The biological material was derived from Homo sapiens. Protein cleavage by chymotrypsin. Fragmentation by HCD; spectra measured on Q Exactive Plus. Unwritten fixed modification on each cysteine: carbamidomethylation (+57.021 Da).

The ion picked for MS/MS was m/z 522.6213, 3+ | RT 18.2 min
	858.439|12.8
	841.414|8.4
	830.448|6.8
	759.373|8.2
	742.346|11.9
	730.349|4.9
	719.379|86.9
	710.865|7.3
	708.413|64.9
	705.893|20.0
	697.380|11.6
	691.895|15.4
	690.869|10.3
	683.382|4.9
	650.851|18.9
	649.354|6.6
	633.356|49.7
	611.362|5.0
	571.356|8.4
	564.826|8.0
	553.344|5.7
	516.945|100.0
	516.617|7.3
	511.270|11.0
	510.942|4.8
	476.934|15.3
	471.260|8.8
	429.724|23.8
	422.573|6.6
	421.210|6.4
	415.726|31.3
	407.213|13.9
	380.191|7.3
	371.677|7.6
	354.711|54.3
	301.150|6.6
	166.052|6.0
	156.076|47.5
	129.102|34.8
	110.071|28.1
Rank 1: KGDSRSAGVPSRVIH
Probability: 0.99
Formula: C65H112N24O21 | Calculated monoisotopic mass: 1564.8434 Da | Cleavages seen: 8 of 14 | Organism: Homo sapiens | Measured neutral mass: 1564.842 Da | Cleavage: one end was not made by the enzyme | Order not shown by the fragments: S4-G8, S11-V13
Peak labels:
	858.439|12.8 b9
	841.414|8.4 b9-NH3
	830.448|6.8 a9
	759.373|8.2 b8
	742.346|11.9 b8-NH3
	730.349|4.9 ?
	719.379|86.9 y14++
	710.865|7.3 y14-NH3++
	708.413|64.9 y6
	705.893|20.0 b14++
	697.380|11.6 b14-NH3++
	691.895|15.4 ?
	690.869|10.3 y13++
	683.382|4.9 ?
	650.851|18.9 ?
	649.354|6.6 b13++
	633.356|49.7 y12++
	611.362|5.0 y5
	571.356|8.4 ?
	564.826|8.0 ?
	553.344|5.7 internal-PSRVI
	516.945|100.0 precursor-NH3+++
	516.617|7.3 precursor-H2O+++
	511.270|11.0 ?
	510.942|4.8 ?
	476.934|15.3 ?
	471.260|8.8 ?
	429.724|23.8 b9++
	422.573|6.6 y12+++
	421.210|6.4 b9-NH3++
	415.726|31.3 ?
	407.213|13.9 ?
	380.191|7.3 b8++
	371.677|7.6 b8-NH3++
	354.711|54.3 y6++
	301.150|6.6 b3
	166.052|6.0 ?
	156.076|47.5 y1
	129.102|34.8 ?
	110.071|28.1 immonium H